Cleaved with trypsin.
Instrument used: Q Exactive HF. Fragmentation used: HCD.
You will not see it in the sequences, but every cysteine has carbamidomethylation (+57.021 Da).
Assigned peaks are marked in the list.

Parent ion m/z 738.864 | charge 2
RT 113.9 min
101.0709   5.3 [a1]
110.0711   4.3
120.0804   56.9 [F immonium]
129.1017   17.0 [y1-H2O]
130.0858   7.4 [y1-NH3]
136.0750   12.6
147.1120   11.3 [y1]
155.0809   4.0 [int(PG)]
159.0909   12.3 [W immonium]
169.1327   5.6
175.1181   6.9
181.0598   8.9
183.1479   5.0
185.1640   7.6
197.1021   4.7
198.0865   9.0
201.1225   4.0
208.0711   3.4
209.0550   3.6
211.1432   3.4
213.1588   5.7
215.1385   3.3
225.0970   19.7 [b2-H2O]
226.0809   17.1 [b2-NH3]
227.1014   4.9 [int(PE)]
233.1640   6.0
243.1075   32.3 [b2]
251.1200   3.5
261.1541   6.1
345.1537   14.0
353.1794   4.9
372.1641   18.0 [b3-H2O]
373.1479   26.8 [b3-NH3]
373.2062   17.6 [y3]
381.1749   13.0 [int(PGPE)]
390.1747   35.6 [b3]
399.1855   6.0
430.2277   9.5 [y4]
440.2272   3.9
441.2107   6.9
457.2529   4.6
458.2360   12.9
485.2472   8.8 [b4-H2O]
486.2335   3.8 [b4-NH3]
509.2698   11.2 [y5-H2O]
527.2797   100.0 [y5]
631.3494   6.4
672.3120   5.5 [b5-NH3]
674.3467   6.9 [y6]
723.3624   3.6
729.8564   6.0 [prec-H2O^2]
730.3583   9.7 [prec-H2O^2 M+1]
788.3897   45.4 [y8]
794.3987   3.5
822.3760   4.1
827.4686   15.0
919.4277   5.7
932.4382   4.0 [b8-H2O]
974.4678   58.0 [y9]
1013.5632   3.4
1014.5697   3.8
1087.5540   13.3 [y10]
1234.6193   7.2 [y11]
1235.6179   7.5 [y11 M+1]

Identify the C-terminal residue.
Residue: lysine (K).

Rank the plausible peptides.
QNFIWGGFPGPEK [near certain, 99%]

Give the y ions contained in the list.
y1, y3, y4, y5, y6, y8, y9, y10 and y11.

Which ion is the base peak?
At m/z 527.2797 the ion is y5, which denotes the last 5 residues (PGPEK), charge 1+.

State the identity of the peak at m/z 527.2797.
Peak m/z 527.2797 -> y5: the last 5 residues (PGPEK), charge 1+.